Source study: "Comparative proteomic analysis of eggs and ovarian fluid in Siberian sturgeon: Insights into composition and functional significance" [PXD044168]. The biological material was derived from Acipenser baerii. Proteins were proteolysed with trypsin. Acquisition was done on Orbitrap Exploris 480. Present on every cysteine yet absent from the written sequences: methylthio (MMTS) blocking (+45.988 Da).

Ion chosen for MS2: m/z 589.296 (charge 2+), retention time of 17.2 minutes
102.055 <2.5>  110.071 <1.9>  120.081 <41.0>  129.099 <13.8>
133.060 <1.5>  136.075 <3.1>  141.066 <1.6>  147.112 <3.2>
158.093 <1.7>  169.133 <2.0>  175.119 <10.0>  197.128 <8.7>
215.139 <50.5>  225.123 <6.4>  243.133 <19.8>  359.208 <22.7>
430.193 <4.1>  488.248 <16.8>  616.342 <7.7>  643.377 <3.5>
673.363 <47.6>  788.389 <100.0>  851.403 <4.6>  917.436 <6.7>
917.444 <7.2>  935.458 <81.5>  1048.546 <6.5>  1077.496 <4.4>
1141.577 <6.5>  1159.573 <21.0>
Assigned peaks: 175.12 = y1 +R, 359.21 = y3 +PS, 488.25 = y4 +E, 616.34 = y5 +K, 673.36 = y6 +G, 788.39 = y7 +N(deam), 935.46 = y8 +F, 1048.55 = y9 +L, 243.13 = b2 +EL, 158.09 = y1-NH3, 917.44 = y8-H2O, 225.12 = b2-H2O, 102.06 = a1, 215.14 = a2, 430.19 = int(N(deam)GKE), 120.08 = imm. F
Match: ELFN(deam)GKEPSR [99%]
Calculated mass: 1176.5775 Da | Intensity explained: 84% | Cleavages seen: 8 of 9